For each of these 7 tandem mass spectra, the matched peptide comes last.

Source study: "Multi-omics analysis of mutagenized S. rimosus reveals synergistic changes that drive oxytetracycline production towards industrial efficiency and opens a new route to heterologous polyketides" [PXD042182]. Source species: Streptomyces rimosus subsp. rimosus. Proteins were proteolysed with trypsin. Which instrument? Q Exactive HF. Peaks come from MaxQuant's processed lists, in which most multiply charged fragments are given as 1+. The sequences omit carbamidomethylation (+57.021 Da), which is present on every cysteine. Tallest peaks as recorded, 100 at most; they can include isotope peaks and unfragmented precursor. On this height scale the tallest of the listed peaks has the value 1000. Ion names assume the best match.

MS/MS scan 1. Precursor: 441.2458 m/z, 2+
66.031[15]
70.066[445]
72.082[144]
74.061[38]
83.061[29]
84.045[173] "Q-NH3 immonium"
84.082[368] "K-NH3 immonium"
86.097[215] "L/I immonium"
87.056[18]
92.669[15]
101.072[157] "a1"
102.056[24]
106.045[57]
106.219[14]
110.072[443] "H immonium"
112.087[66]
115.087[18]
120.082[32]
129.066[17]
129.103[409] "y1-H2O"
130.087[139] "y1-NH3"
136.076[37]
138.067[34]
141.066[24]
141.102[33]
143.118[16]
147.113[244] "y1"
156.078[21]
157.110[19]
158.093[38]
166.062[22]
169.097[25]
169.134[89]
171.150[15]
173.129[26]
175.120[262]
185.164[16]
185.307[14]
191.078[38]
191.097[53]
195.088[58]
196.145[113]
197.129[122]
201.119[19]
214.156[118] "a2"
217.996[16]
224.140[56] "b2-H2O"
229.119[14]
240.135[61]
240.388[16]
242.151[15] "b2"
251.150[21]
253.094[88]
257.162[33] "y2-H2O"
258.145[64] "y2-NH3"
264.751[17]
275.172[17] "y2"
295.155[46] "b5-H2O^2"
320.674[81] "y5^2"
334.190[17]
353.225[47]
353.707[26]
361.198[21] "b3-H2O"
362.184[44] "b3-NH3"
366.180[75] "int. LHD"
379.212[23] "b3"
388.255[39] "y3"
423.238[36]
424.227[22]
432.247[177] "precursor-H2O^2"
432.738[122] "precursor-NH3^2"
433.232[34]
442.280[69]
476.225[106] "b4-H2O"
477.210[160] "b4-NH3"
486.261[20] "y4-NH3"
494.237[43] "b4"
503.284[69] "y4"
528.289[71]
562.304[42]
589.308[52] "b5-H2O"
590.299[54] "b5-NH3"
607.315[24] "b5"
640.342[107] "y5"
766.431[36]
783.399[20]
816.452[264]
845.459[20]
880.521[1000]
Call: QLHDLQK
Probability: 0.99
Monoisotopic mass: 880.4767 Da | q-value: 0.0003 | Protein's organism: Streptomyces rimosus

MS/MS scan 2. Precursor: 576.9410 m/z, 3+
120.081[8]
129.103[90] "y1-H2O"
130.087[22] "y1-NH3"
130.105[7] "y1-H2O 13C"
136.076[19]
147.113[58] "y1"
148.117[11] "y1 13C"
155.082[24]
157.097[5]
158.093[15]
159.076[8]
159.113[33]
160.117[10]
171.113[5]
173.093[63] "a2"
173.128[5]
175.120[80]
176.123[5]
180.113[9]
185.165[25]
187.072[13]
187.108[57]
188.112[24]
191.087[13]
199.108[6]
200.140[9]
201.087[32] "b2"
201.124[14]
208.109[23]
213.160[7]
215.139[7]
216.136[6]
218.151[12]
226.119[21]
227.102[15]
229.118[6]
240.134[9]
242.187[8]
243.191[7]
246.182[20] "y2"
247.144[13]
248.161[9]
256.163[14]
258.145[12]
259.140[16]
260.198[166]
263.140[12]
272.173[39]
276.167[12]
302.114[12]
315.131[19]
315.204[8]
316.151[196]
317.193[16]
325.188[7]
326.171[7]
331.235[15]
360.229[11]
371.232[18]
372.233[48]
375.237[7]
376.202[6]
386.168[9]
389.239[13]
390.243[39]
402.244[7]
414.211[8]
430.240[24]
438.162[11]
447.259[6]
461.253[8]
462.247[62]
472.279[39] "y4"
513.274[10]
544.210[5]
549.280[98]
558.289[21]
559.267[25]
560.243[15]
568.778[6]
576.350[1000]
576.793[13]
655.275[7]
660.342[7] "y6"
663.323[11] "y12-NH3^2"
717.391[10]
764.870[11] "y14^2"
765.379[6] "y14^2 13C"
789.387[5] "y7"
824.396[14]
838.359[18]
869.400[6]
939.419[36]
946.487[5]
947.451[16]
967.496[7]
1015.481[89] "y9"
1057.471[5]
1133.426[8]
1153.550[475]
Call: AEGEQAKPEEGMPEVK
Probability: 0.90
Monoisotopic mass: 1727.8036 Da | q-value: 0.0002 | Protein's organism: Streptomyces rimosus

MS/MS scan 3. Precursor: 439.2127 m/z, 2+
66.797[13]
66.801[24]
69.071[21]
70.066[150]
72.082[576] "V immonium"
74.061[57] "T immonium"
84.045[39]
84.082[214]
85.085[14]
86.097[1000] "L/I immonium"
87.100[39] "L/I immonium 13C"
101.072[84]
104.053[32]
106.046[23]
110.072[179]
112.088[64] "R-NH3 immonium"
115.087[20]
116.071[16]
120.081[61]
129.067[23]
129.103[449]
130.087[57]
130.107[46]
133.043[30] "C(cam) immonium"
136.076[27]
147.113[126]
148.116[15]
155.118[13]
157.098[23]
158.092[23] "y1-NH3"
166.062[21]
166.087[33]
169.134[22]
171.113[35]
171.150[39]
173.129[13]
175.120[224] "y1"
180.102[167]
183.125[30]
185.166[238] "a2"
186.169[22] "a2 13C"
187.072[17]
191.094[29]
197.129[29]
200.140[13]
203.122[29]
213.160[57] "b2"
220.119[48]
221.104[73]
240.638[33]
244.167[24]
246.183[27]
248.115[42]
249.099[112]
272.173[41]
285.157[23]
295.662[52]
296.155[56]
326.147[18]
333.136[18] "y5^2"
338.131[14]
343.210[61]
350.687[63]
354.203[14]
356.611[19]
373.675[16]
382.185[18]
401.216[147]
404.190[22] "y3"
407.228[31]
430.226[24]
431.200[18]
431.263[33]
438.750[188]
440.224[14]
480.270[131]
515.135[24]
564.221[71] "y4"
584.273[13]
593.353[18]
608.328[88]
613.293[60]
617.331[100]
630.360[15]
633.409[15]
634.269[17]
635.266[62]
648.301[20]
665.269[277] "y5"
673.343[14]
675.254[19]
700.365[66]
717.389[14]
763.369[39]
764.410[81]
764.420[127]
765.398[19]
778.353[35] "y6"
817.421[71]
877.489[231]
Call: VLTCNDR
Probability: 0.98
Monoisotopic mass: 876.4124 Da | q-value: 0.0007 | Protein's organism: Streptomyces rimosus

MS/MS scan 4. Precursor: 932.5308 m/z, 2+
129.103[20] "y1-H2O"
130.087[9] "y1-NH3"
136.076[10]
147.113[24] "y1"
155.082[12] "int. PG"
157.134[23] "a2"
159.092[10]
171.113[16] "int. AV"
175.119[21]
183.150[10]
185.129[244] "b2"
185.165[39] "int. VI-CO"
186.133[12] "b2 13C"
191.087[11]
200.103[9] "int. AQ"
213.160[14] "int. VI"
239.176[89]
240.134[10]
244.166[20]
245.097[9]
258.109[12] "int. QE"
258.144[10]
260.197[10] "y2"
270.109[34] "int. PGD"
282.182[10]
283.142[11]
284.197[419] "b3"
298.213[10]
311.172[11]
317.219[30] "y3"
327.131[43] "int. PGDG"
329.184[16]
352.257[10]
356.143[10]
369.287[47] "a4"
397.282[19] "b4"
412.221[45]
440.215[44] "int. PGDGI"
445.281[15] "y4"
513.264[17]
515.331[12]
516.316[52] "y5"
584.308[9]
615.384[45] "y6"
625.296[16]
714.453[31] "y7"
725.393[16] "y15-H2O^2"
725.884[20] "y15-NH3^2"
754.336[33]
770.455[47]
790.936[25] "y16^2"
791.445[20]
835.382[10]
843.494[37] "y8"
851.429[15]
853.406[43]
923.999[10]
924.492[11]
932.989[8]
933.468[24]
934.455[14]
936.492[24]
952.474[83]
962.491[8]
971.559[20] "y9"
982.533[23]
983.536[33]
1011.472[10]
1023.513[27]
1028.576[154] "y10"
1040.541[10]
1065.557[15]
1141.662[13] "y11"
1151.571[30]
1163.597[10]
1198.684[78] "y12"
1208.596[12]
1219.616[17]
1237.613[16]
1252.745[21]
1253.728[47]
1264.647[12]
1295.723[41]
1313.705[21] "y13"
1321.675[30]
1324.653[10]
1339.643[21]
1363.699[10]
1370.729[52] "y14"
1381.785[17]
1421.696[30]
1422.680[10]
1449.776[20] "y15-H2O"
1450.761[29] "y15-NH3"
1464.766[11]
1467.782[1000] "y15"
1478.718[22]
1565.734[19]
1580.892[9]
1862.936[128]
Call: LAVIPGDGIGQEVVAQGLK
Probability: 0.99
Monoisotopic mass: 1863.0466 Da | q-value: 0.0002 | Protein's organism: Streptomyces rimosus

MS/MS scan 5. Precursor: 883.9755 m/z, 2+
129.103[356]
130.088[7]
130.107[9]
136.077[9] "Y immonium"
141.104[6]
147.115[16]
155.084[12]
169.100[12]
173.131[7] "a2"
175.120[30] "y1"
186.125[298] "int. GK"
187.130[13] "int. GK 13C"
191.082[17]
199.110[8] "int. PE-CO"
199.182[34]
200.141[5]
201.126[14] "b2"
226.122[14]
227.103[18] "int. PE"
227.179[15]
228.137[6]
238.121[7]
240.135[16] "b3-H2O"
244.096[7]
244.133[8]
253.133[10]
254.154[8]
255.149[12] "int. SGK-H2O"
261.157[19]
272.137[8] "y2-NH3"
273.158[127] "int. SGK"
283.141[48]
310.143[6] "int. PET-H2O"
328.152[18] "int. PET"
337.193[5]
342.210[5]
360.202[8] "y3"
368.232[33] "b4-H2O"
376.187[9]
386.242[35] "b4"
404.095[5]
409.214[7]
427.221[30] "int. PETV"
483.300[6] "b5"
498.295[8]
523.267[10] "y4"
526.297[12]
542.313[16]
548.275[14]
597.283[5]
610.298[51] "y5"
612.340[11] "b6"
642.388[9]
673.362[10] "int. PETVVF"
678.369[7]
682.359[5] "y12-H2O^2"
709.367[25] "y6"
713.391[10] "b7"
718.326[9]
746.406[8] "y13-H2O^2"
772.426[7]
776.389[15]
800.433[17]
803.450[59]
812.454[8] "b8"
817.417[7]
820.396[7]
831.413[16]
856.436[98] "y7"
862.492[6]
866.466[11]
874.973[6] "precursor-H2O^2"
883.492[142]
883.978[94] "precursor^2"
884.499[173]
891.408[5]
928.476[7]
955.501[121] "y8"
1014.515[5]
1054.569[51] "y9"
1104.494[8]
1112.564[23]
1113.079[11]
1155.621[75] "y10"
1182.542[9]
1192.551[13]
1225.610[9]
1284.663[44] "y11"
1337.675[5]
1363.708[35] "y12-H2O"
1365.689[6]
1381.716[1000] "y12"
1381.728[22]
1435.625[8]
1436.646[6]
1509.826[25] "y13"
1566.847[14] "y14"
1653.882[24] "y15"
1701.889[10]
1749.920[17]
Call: LSGKPETVVFVSYANR
Probability: 0.99
Monoisotopic mass: 1765.9363 Da | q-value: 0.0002 | Protein's organism: Streptomyces rimosus

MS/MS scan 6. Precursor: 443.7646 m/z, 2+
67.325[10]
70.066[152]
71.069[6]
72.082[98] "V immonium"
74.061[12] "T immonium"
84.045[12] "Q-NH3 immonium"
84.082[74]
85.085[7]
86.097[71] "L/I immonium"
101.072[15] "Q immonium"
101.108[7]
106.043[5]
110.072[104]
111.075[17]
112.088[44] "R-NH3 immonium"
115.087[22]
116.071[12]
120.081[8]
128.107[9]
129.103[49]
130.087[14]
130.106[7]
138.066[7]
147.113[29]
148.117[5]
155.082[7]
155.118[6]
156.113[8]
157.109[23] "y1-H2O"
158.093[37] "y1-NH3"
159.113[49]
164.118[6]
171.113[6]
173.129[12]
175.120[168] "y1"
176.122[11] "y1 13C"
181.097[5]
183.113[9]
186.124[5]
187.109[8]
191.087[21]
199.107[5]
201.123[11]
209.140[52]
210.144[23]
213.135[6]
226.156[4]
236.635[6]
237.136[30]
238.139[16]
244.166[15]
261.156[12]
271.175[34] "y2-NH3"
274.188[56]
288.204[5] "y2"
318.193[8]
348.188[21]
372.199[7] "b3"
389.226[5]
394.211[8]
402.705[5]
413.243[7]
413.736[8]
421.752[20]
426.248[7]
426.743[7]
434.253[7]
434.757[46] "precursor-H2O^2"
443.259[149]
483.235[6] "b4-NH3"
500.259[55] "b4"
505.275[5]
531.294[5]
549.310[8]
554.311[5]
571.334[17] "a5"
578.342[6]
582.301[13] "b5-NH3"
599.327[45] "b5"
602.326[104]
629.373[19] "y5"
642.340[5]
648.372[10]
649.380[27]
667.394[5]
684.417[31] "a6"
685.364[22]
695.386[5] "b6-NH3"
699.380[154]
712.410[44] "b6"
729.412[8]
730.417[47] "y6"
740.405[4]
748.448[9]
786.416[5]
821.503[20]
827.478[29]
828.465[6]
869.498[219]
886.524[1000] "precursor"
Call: RTNQVLR
Probability: 0.99
Monoisotopic mass: 885.5144 Da | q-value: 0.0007 | Protein's organism: Streptomyces rimosus

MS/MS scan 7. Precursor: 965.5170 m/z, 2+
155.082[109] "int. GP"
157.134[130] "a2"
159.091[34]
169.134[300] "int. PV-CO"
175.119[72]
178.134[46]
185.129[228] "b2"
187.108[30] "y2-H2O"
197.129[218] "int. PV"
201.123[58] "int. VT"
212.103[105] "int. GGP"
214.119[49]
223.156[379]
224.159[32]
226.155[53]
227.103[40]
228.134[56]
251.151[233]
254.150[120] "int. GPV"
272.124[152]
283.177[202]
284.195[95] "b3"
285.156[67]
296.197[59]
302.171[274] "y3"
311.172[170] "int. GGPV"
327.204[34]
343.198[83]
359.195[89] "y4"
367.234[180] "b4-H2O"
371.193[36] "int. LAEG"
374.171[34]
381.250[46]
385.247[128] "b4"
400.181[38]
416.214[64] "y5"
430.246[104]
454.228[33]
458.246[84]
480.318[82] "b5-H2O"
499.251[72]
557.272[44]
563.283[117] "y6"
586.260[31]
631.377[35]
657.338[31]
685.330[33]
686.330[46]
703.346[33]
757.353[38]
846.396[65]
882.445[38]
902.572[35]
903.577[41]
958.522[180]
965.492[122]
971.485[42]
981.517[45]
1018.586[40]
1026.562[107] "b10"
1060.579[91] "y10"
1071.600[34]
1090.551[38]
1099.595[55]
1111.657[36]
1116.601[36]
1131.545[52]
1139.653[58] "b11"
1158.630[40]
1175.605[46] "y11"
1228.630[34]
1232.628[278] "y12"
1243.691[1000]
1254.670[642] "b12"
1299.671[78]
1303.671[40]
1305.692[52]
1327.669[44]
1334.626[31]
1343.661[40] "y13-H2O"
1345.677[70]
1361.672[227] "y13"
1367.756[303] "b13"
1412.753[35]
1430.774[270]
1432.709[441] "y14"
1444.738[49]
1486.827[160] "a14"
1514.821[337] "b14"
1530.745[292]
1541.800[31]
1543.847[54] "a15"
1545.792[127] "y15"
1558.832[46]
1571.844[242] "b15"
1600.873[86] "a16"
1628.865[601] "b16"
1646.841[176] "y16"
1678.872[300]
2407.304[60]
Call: AIVTLAEGDRIDIFGGPVS
Probability: 0.99
Monoisotopic mass: 1929.0207 Da | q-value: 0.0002 | Protein's organism: Streptomyces rimosus